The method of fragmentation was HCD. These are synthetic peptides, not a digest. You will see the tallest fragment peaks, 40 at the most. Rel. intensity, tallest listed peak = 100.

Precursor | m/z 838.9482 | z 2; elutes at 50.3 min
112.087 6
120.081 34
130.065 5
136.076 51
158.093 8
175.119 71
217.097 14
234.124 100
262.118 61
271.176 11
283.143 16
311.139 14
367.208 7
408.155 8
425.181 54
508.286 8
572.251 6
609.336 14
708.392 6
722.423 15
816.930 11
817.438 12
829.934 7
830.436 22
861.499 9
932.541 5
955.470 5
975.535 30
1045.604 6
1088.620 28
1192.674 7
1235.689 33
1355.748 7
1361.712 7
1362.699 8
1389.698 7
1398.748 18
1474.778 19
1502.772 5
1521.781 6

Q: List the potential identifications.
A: NFYFINRLTGYLR
Posterior probability: 0.99
Runners-up: none in contention

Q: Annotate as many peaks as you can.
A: 112.087 imm R-NH3, 120.081 imm F, 136.076 imm Y, 158.093 y1-NH3, 175.119 y1, 234.124 a2, 262.118 b2, 271.176 y2-NH3, 283.143 FY-CO internal, 311.139 FY internal, 408.155 b3-NH3, 425.181 b3, 508.286 y4, 572.251 b4, 609.336 y5, 708.392 y11^2+, 722.423 y6, 829.934 precursor-H2O^2+, 830.436 precursor-NH3^2+, 861.499 y7-NH3, 955.470 b7, 975.535 y8-NH3, 1088.620 y9-NH3, 1235.689 y10-NH3, 1389.698 b11, 1398.748 y11-NH3, 1474.778 a12, 1502.772 b12

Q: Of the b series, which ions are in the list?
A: b2, b3, b4, b7, b11 and b12.

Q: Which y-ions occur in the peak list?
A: y1, y4, y5, y6 and y11.

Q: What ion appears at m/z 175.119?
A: m/z 175.119 is assigned as y1, that is, the last residue (R), charge 1+.

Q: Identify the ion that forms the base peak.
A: The peak at m/z 234.124 is assigned to a2, which represents the first 2 residues (NF), charge 1+, minus CO.